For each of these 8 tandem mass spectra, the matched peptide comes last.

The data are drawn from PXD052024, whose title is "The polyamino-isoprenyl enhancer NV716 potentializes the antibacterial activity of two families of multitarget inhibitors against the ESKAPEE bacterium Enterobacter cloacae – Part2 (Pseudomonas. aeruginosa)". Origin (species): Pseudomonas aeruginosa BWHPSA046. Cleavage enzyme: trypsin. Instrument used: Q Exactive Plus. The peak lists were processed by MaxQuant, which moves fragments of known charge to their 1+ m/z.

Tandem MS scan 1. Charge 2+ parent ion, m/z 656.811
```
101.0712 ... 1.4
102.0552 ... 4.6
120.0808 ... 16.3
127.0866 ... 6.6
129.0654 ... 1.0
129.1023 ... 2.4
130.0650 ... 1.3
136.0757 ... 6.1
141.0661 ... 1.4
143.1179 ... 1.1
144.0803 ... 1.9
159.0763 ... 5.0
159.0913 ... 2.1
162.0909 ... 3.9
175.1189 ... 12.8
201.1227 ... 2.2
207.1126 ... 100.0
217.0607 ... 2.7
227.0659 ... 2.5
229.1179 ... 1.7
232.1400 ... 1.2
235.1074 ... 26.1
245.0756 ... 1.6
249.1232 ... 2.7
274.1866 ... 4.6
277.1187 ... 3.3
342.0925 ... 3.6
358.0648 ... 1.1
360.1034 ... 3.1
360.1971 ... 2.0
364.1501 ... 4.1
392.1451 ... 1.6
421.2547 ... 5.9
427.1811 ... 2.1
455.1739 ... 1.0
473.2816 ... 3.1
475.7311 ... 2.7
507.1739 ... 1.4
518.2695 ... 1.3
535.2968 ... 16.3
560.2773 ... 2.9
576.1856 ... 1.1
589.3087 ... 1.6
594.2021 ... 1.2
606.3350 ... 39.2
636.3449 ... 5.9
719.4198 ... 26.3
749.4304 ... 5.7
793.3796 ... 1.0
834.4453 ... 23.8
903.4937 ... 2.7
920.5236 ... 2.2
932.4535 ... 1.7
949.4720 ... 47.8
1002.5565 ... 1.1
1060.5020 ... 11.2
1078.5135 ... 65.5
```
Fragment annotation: 175.1189 = y1 +R | 274.1866 = y2 +V | 421.2547 = y3 +F | 535.2968 = y4 +N | 606.3350 = y5 +A | 719.4198 = y6 +L | 834.4453 = y7 +D | 949.4720 = y8 +D | 1078.5135 = y9 +E | 235.1074 = b2 +SF | 364.1501 = b3 +E | 594.2021 = b5 +DD | 518.2695 = y4-NH3 | 589.3087 = y5-NH3 | 932.4535 = y8-NH3 | 1060.5020 = y9-H2O | 207.1126 = a2 | 201.1227 = int. DL-CO | 227.0659 = int. ED-H2O | 229.1179 = int. DL | 245.0756 = int. ED | 249.1232 = int. FE-CO | 277.1187 = int. FE | 342.0925 = int. EDD-H2O | 360.1034 = int. EDD | 392.1451 = int. FED | 507.1739 = int. FEDD | 102.0552 = imm E | 120.0808 = imm F
Candidates:
1) SFEDDLANFVR | 99%
Modified residues: none | Backbone bonds with an ion: 9 of 10 | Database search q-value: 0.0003 | Species: Pseudomonas aeruginosa

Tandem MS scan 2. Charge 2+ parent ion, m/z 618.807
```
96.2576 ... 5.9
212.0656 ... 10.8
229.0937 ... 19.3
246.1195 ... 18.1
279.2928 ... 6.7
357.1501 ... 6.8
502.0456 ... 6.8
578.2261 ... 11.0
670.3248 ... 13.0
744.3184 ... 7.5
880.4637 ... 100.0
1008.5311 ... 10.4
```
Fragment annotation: 670.3248 = y5 | 880.4637 = y7 +PI | 1008.5311 = y8 +Q | 229.0937 = b2 +NN | 357.1501 = b3 +Q | 212.0656 = b2-NH3
Candidates:
1) NNQPITQHER | 90%
Modified residues: none | Backbone bonds with an ion: 3 of 9 | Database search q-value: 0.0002 | Species: Pseudomonas aeruginosa

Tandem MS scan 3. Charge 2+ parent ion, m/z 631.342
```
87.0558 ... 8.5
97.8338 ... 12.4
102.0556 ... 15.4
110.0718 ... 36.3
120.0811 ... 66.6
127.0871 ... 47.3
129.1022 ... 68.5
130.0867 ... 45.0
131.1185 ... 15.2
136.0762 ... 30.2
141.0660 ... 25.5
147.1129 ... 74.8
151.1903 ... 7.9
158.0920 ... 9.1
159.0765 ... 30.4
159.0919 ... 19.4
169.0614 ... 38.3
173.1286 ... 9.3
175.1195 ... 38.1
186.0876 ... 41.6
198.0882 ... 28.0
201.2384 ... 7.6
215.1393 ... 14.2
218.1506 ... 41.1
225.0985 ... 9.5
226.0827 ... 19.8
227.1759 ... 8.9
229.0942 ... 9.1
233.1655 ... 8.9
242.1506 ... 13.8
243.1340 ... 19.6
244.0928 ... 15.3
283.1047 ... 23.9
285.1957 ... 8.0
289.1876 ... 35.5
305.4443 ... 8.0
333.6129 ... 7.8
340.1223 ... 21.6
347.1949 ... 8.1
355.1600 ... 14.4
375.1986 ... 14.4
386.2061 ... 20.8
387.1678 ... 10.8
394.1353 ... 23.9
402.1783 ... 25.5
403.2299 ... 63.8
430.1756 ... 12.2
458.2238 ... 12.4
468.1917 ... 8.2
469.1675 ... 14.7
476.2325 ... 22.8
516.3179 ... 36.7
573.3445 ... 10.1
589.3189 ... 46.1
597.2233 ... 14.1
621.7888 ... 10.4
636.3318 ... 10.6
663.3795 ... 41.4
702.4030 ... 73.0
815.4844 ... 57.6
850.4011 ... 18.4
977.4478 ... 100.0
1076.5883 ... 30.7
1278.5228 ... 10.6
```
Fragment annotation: 147.1129 = y1 +K | 347.1949 = y3 +AE | 476.2325 = y4 +E | 589.3189 = y5 +L | 702.4030 = y6 +I | 815.4844 = y7 +L | 1076.5883 = y10 +GGF | 186.0876 = b2 +AN | 129.1022 = y1-H2O | 130.0867 = y1-NH3 | 458.2238 = y4-H2O | 169.0614 = b2-NH3 | 225.0985 = b3-H2O | 226.0827 = b3-NH3 | 283.1047 = b4-NH3 | 430.1756 = b5-NH3 | 158.0920 = a2 | 229.0942 = int. NGG | 87.0558 = imm N | 102.0556 = imm E | 120.0811 = imm F
Candidates:
1) ANGGFLILEAEK | 98%
Modified residues: none | Backbone bonds with an ion: 7 of 11 | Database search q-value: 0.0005

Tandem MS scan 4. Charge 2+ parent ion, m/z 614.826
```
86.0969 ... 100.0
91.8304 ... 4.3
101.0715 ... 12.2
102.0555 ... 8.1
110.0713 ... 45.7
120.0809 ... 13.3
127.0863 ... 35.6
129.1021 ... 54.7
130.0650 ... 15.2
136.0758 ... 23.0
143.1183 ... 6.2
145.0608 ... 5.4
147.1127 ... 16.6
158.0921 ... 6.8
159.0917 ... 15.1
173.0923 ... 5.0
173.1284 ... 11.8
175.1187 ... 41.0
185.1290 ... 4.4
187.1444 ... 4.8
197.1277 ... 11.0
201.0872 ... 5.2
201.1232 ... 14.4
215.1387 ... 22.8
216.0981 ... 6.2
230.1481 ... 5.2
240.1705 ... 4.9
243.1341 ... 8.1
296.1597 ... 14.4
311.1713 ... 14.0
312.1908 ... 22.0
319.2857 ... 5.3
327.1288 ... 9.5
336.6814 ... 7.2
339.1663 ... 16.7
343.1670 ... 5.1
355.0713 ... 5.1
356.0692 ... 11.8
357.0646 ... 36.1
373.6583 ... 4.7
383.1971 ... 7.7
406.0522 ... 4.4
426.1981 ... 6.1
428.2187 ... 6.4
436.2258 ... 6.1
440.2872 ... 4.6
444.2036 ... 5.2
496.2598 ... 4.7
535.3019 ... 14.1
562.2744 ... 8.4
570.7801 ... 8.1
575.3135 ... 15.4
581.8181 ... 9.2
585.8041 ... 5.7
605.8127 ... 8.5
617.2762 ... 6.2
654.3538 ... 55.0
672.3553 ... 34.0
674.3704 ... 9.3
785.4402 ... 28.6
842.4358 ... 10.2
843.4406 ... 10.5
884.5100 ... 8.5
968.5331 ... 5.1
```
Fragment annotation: 175.1187 = y1 +R | 436.2258 = y3 +NF | 535.3019 = y4 +V | 672.3553 = y5 +H | 336.6814 = y5++ | 785.4402 = y6 +I | 884.5100 = y7 +V | 216.0981 = b3 +GGT | 444.2036 = b5 +EV | 158.0921 = y1-NH3 | 327.1288 = b4-H2O | 426.1981 = b5-H2O | 605.8127 = prec-H2O++ | 86.0969 = imm L/I | 102.0555 = imm E | 110.0713 = imm H | 120.0809 = imm F
Candidates:
1) GGTEVIHVNFR | 99%
Modified residues: none | Backbone bonds with an ion: 7 of 10 | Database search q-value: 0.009

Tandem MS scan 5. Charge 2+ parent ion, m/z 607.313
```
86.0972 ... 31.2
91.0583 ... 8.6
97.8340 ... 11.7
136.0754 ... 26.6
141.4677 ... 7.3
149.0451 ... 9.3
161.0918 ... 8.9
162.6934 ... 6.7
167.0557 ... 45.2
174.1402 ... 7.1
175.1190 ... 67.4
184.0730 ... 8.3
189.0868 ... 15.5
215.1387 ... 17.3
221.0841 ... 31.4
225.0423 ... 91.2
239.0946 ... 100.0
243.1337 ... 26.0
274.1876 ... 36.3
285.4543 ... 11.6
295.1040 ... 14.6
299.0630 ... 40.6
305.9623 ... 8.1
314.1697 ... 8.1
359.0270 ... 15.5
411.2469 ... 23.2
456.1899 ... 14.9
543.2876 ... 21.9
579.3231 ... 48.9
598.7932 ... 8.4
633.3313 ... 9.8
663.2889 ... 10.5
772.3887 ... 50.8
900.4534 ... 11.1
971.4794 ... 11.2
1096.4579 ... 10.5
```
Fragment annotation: 175.1190 = y1 +R | 543.2876 = y5 | 772.3887 = y8 +GTA | 900.4534 = y9 +Q | 971.4794 = y10 +A | 243.1337 = b2 +LE | 314.1697 = b3 +A | 215.1387 = a2 | 598.7932 = prec-NH3++ | 86.0972 = imm L/I
Candidates:
1) LEAQGTAPAEAR | 90%
Modified residues: none | Backbone bonds with an ion: 5 of 11 | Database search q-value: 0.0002 | Species: Pseudomonas aeruginosa

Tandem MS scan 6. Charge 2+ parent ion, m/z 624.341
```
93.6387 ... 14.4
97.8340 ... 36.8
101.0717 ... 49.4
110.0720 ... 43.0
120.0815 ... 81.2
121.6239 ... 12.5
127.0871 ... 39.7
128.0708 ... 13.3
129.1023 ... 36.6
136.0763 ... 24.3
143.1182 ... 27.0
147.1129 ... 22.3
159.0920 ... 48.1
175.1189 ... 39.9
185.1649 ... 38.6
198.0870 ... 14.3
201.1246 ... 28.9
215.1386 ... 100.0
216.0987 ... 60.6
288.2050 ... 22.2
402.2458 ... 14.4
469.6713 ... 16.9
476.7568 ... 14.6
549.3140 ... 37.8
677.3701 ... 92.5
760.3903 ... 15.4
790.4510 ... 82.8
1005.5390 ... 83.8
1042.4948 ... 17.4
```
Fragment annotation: 175.1189 = y1 +R | 288.2050 = y2 +I | 402.2458 = y3 +N | 549.3140 = y4 +F | 677.3701 = y5 +Q | 790.4510 = y6 +L | 1005.5390 = y8 +SQ | 215.1386 = a2 | 198.0870 = int. SQ-H2O | 201.1246 = int. LS | 216.0987 = int. SQ | 101.0717 = imm Q | 120.0815 = imm F
Candidates:
1) ELSQLQFNIR | 99%
Modified residues: none | Backbone bonds with an ion: 7 of 9 | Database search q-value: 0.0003

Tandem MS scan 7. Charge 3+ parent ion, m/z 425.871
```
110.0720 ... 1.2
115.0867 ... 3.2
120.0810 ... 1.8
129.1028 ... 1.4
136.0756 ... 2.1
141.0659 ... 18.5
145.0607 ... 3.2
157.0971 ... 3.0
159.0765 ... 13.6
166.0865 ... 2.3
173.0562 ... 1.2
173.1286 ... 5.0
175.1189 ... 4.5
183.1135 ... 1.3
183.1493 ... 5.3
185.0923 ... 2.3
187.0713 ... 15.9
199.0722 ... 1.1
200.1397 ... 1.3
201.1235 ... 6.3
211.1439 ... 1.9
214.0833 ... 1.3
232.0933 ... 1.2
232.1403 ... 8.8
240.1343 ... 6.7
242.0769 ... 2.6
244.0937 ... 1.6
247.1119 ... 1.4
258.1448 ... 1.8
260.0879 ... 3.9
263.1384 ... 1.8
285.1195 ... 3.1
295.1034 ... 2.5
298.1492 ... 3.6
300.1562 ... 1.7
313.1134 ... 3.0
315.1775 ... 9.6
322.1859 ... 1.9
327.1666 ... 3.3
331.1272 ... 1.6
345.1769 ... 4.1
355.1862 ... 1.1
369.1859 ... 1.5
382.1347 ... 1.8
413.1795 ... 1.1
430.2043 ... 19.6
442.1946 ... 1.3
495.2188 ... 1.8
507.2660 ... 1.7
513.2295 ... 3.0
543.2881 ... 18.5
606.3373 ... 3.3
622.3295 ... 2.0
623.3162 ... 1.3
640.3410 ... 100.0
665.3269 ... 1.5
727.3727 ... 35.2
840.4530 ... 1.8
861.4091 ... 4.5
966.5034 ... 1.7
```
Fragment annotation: 285.1195 = y2 +EH | 413.1795 = y4 +AG | 369.1859 = y8++ | 244.0937 = b2 +EN | 442.1946 = b4 +TP | 110.0720 = imm H
Candidates:
1) ENTPPIGGPAGEH | 90%
Modified residues: none | Backbone bonds with an ion: 5 of 12 | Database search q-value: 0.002 | Species: Pseudomonas aeruginosa

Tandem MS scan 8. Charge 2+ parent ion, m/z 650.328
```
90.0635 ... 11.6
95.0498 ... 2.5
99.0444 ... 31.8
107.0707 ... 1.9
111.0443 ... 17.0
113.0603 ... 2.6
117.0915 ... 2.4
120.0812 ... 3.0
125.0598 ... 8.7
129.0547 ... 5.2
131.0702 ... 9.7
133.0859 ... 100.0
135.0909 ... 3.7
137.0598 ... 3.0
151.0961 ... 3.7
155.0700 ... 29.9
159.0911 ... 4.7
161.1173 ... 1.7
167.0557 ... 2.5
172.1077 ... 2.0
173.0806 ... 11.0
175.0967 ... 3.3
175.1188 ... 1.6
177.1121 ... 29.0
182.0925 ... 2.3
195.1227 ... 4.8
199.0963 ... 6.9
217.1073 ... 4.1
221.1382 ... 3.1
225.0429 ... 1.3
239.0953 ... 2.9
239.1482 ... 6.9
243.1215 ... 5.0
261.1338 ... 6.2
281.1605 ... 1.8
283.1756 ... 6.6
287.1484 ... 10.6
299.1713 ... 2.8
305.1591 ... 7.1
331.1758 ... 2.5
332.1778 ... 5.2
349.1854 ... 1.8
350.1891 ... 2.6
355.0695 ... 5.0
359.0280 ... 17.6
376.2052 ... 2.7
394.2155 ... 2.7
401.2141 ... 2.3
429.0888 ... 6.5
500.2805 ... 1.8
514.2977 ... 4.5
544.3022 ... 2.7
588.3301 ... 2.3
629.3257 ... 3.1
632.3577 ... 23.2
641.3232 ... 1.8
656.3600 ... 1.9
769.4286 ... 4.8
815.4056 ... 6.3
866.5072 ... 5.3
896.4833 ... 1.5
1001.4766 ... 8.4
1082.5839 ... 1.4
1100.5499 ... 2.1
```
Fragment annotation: 175.1188 = y1 +R | 401.2141 = y3 +PE | 514.2977 = y4 +L | 629.3257 = y5 +D | 815.4056 = y6 +W | 1001.4766 = y7 +W | 1100.5499 = y8 +V | 299.1713 = b3 +QAV | 182.0925 = b2-H2O | 281.1605 = b3-H2O | 172.1077 = a2 | 641.3232 = prec-H2O++ | 159.0911 = imm W
Candidates:
1) QAVWWDLPER | 90%
Modified residues: none | Backbone bonds with an ion: 7 of 9 | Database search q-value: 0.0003 | Species: Pseudomonas aeruginosa